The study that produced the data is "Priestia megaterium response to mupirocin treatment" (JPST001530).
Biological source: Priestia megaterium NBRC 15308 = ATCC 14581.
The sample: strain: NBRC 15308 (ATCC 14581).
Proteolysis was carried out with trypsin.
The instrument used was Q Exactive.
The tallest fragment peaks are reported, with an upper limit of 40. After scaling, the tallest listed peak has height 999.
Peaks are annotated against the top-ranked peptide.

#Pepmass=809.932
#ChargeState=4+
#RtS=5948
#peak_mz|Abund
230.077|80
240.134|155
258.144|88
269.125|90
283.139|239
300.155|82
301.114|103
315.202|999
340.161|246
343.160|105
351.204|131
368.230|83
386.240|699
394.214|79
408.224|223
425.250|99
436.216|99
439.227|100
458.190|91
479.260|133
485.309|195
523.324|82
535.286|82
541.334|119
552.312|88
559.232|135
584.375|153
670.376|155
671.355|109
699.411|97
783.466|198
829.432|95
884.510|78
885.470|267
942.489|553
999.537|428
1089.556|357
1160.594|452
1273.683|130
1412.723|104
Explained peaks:
m/z 315.202: y3 +PAK
m/z 386.240: y4 +A
m/z 485.309: y5 +V
m/z 584.375: y6 +V
m/z 699.411: y7 +D
m/z 885.470: y9 +GE
m/z 942.489: y10 +G
m/z 1089.556: y11 +F
m/z 1160.594: y12 +A
m/z 1273.683: y13 +I
m/z 300.155: b3 +AVE
m/z 541.334: b5 +KL
m/z 670.376: b6 +E
m/z 783.466: b7 +L
m/z 884.510: b8 +T
m/z 999.537: b9 +D
m/z 671.355: b12^2+ +LND
m/z 1412.723: b13 +A
m/z 368.230: y4-18
m/z 523.324: b5-18
m/z 230.077: internal ND
m/z 240.134: internal APA
m/z 258.144: internal EK
m/z 269.125: internal GPN
m/z 283.139: internal PNA
m/z 301.114: internal NDA
m/z 340.161: internal GPNA
m/z 343.160: internal DLN
m/z 458.190: internal DLND
Leading candidate: AVEKLELTDLNDALVGPNAIAFGGEDVVAPAK
P(correct): 0.99
Modified residues: none
Elemental formula: C144H234N36O48
Intensity explained: 84%
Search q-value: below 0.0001
Protein's organism: Priestia megaterium
Precursor neutral mass: 3235.699 Da
Stretches of unproven order: A1-E3, K4-L5, L10-D12, L14-A19, G24-E25, P30-K32